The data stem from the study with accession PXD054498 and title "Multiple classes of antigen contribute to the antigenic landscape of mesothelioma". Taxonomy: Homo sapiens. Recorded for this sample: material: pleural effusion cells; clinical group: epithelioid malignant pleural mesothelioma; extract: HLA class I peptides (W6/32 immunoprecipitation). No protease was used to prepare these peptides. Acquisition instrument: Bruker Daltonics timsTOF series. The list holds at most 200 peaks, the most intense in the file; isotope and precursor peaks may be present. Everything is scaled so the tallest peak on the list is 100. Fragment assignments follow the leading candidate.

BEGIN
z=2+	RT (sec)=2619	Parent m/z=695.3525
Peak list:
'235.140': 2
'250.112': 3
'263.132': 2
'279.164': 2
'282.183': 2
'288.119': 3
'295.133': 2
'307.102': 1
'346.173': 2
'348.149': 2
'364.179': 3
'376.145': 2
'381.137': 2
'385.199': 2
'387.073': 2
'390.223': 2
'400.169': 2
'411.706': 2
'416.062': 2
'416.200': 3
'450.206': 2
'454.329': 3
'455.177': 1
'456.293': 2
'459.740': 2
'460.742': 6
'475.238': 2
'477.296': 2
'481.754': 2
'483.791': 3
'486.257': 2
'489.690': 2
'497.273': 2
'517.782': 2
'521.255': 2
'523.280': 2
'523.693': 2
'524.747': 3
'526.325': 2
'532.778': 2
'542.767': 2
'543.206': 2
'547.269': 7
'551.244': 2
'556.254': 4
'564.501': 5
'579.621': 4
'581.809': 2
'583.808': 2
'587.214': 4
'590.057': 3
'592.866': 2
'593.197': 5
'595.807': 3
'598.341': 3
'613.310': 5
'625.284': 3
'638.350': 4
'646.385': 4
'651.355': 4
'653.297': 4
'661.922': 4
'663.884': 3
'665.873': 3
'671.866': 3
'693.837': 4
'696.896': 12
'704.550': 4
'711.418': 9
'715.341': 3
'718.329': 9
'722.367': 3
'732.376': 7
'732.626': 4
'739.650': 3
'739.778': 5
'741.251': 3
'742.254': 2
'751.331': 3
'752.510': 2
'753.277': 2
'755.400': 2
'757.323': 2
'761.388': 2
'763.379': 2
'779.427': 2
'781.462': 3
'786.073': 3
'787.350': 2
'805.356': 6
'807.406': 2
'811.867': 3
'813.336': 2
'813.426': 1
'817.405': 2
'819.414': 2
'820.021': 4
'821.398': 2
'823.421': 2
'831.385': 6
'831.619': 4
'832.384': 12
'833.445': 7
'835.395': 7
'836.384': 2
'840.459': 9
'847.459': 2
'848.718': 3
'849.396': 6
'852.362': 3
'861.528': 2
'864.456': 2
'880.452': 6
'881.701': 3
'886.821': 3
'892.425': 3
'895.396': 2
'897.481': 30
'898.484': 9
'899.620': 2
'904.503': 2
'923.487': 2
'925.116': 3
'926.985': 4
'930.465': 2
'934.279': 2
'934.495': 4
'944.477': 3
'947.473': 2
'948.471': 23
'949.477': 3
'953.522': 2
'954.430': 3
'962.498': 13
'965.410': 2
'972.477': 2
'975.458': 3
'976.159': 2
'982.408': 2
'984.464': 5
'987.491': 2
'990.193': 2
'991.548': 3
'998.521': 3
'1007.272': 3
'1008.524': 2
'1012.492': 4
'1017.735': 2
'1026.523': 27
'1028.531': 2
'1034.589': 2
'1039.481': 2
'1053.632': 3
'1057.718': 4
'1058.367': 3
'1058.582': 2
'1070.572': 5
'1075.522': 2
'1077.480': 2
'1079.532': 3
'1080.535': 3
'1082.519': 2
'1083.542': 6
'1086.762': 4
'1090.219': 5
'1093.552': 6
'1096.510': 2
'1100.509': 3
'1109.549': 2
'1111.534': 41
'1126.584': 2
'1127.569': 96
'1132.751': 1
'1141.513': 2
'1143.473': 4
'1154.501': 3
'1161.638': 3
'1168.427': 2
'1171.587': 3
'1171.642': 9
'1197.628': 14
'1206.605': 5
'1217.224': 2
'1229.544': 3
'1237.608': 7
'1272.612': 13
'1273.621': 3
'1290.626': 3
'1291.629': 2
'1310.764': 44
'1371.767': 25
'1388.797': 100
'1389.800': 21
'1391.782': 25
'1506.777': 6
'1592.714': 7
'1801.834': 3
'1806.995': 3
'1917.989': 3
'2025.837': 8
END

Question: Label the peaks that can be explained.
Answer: a(2) (235.140), y(2) (279.164), internal TEG (288.119), b(3)-H2O (346.173), b(3) (364.179), b(9)-H2O 2+ (547.269), y(5) (711.418), a(7) (807.406), y(6)-NH3 (823.421), b(7) (835.395), y(6) (840.459), y(7)-NH3 (880.452), y(7) (897.481), y(7) iso1 (898.484), b(8)-H2O (930.465), b(8) (948.471), b(8) iso1 (949.477), y(8)-H2O (1008.524), y(8) (1026.523), a(9) (1083.542), y(9)-H2O (1109.549), b(9) (1111.534), y(9) (1127.569), b(10)-H2O (1206.605), y(10)-H2O (1272.612), y(10)-H2O iso1 (1273.621), y(10) (1290.626), y(10) iso1 (1291.629)

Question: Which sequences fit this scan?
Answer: VYTEGERLYLF, 0.99